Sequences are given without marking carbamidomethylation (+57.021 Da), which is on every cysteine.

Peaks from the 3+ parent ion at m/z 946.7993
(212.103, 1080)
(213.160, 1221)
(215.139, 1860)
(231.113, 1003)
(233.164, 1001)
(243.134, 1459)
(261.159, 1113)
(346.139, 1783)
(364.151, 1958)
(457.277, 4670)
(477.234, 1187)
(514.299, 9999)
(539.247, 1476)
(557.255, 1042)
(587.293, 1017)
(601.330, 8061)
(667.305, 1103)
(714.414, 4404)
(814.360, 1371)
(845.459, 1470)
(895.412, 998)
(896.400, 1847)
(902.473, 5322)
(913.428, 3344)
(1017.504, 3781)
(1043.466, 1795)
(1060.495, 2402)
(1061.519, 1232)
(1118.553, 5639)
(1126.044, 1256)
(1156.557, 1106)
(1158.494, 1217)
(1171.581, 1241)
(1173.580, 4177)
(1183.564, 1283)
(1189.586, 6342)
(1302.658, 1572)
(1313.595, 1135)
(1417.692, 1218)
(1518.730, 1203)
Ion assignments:
y4 457.277
y5 514.299
y6 601.330
y7 714.414
y8 845.459
y9 902.473
y10 1017.504
y11 1118.553
y12 1189.586
y13 1302.658
y14 1417.692
y15 1518.730
b2 243.134
b5 557.255
b8 814.360
b9 913.428
b10 1060.495
b11 1173.580
y12-H2O 1171.581
b5-H2O 539.247
b7-H2O 667.305
b9-H2O 895.412
b9-NH3 896.400
b10-NH3 1043.466
b11-NH3 1156.557
a2 215.139
PN internal 212.103
FI-CO internal 233.164
FI internal 261.159
FTD-H2O internal 346.139
FTD internal 364.151
IFTD internal 477.234
Match: ELANEGAEVFIFTDIATDGMLSGPNVK
How sure: 0.99
PTMs: none | Formula: C125H196N30O43S | Monoisotopic mass: 2837.3793 Da | Share of listed intensity explained: 90% | Backbone bonds with an ion: 18 of 26 | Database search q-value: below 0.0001 | Protein: 1-(5-phosphoribosyl)-5-[(5-phosphoribosylamino)methylideneamino] imidazole-4-carboxamide isomerase (hisA, O35006) | Residues: 157-183 | Taxon: Bacillus subtilis | Measured neutral mass: 2837.376 Da

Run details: Organisms in this study: Escherichia coli and Bacillus subtilis subsp. subtilis 6051-HGW. Sample conditions: strain: ATCC 6051; material: cells; medium: Bacillus minimal medium with glucose; treatment: glucose-2-13C labeling; dose: 0% 13C2 glucose (natural abundance). Peptides were produced with trypsin as the protease. The instrument in this experiment was Q Exactive Plus; ions were fragmented by HCD.